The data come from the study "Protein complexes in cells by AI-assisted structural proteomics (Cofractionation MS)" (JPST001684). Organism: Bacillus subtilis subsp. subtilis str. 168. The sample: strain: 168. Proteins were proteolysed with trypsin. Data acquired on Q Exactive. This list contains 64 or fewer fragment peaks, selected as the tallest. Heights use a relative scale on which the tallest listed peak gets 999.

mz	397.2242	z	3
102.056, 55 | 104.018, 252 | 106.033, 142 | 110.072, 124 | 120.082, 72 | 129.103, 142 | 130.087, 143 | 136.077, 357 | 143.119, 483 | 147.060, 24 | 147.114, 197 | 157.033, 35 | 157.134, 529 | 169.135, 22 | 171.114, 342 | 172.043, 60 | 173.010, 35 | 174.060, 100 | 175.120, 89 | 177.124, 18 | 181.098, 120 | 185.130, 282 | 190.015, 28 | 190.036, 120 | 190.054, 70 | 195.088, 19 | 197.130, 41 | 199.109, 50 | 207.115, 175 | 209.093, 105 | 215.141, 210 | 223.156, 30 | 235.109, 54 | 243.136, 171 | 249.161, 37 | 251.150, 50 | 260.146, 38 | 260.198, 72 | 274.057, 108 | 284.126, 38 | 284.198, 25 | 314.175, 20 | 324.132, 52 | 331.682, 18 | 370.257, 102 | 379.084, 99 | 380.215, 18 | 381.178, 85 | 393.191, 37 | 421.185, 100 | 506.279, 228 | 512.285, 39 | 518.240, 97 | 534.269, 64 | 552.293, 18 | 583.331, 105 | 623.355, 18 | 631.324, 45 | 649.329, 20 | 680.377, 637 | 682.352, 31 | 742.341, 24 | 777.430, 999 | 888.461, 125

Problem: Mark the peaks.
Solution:
147.114: y1
260.198: y2
512.285: y4
583.331: y5
680.377: y6
777.430: y7
171.114: b2
284.198: b3
129.103: y1-H2O
130.087: y1-NH3
331.682: y6-H2O²⁺
380.215: y7-H2O²⁺
888.461: y8-H2O
143.119: a2
157.134: int. AI-CO
185.130: int. AI
215.141: int. IE-CO
223.156: int. HI-CO
243.136: int. IE
251.150: int. HI
284.126: int. PAD
314.175: int. AIE
324.132: int. ADH
381.178: int. PPAD
421.185: int. PADH
518.240: int. PPADH
534.269: int. PADHI
631.324: int. PPADHI
102.056: imm E
110.072: imm H

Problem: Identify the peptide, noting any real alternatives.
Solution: VAIEPPADHIK - almost certain

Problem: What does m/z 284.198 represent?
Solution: m/z 284.198 represents b3, namely the first 3 residues (VAI), charge 1+.

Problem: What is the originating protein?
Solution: Uncharacterized protein YdcI (ydcI, O31489), residues 240 to 250.

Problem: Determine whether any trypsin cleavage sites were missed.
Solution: Missed cleavages: none.